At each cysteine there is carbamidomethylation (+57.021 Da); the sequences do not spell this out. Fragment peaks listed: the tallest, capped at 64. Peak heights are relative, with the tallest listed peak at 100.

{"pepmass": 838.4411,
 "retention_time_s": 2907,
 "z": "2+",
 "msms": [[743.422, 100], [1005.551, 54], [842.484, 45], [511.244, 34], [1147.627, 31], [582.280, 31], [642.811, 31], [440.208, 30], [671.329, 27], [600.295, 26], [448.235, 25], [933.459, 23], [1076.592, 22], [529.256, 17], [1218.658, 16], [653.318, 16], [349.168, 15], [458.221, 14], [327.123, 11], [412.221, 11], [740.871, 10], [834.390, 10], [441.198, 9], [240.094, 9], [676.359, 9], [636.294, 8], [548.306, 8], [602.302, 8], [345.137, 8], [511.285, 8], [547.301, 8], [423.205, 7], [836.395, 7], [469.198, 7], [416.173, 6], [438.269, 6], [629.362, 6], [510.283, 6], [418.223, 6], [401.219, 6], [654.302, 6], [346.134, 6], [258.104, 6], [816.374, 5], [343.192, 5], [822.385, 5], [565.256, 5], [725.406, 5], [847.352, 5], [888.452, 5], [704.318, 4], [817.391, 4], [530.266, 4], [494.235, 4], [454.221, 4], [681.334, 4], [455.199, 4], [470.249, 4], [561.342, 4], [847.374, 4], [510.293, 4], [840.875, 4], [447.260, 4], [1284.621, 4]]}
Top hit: EQSLAAAYVPVVVN[Deamidated]SK (prob. 0.95)
Molecular formula: C75H122N18O25
Calculated mass: 1674.8829 Da
Precursor mass error: -9.1 ppm
Bonds covered: 11 of 15
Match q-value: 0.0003
Precursor neutral mass: 1674.868 Da
Order taken from the database: E1-Q2, P10-V11, N14-K16
Annotated peaks: 240.09 = b2-H2O, 258.10 = b2, 327.12 = b3-H2O, 343.19 = SLAA internal, 345.14 = b3, 349.17 = y3, 440.21 = b4-H2O, 441.20 = b4-NH3, 448.24 = y4, 458.22 = b4, 511.24 = b5-H2O, 529.26 = b5, 547.30 = y5, 582.28 = b6-H2O, 600.30 = b6, 653.32 = b7-H2O, 654.30 = b7-NH3, 671.33 = b7, 725.41 = y7-H2O, 743.42 = y7, 816.37 = b8-H2O, 834.39 = b8, 842.48 = y8, 933.46 = b9, 1005.55 = y9, 1076.59 = y10, 1147.63 = y11, 1218.66 = y12

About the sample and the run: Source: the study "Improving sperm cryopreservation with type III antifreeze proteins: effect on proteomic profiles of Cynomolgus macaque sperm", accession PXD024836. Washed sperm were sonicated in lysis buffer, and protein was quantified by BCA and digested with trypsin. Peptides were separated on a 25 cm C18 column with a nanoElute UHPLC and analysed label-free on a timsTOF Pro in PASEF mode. Conditions of this sample: organism: Macaca fascicularis; material: sperm. Proteolytic enzyme: trypsin. Which instrument? timsTOF Pro.